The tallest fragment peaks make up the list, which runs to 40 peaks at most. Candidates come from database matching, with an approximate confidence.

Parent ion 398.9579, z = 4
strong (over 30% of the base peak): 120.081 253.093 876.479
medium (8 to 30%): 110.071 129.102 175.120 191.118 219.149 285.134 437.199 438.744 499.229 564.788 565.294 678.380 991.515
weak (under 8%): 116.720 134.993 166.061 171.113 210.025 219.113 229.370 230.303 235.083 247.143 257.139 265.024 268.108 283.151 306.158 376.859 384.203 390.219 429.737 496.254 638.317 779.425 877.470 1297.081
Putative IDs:
1) AFVFHDPTLKMMR: confident, 99%
PTMs: none | Theoretical neutral mass: 1591.8003 Da | Backbone bonds with an ion: 11 of 12 | Protein: Mitochondrial RNA binding protein 1 (C3747_69g186, A0A2V2WP55) | Position in protein: 17-29 | Species: Trypanosoma cruzi | Neutral mass: 1591.802 Da | Stretches of unproven order: A1-F2
Annotated peaks: 110.07 = H immonium | 120.08 = F immonium | 175.12 = y1 | 191.12 = a2 | 219.11 = b2 | 219.15 = internal-FV-CO | 247.14 = internal-FV | 253.09 = internal-HD | 257.14 = internal-FH-CO | 283.15 = y4^2 | 285.13 = internal-FH | 306.16 = y2 | 376.86 = y9^3 | 384.20 = internal-VFH | 390.22 = y6^2 | 429.74 = y7-H2O^2 | 437.20 = y3 | 438.74 = y7^2 | 496.25 = y8^2 | 499.23 = internal-VFHD | 564.79 = y9^2 | 565.29 = y4 | 638.32 = y10^2 | 678.38 = y5 | 779.43 = y6 | 876.48 = y7 | 991.52 = y8

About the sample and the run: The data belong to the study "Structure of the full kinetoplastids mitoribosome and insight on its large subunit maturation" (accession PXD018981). The study covers Leishmania tarentolae and Trypanosoma cruzi cruzi. Proteins were proteolysed with trypsin. Recorded on Q Exactive.